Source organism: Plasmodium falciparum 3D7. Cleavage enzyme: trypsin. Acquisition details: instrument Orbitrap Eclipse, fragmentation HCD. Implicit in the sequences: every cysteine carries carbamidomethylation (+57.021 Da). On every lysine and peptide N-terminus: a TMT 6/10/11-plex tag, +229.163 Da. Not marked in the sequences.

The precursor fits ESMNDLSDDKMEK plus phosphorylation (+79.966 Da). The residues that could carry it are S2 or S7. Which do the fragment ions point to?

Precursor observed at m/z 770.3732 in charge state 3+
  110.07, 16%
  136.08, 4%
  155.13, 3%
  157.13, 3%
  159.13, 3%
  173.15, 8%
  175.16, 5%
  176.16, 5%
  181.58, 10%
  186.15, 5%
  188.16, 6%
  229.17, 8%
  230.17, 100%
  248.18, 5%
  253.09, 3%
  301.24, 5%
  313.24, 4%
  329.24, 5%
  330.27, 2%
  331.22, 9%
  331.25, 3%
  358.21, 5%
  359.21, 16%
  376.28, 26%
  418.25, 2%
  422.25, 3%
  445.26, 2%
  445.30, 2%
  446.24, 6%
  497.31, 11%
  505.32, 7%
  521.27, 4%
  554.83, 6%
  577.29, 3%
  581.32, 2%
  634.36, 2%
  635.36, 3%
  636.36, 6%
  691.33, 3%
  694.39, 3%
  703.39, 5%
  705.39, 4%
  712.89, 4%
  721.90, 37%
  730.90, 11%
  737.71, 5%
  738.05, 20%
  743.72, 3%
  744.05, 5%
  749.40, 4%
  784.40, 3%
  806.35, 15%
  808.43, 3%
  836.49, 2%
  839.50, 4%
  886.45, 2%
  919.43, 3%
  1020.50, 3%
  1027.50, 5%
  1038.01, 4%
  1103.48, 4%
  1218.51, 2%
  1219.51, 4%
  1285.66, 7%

The modification is located at S7, i.e. ESMNDLS[Phospho]DDKMEK. A fit to b2 at 446.24, b4 at 691.33 and b5 at 806.35 is obtained with S7 and not with S2.

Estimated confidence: 99%
Marked peaks: 230.17 = whole tag, 376.28 = y1, 359.21 = b1, 806.35 = b5, 497.31 = y4++, 331.22 = a1, 505.32 = y2, 636.36 = y3, 446.24 = b2, 554.83 = y5++, 703.39 = y8-H3PO4++, 737.71 = prec-H3PO4+++, 1103.48 = b8-H3PO4, 691.33 = b4, 577.29 = b3, 919.43 = b6, 1218.51 = b9-H3PO4, 418.25 = a2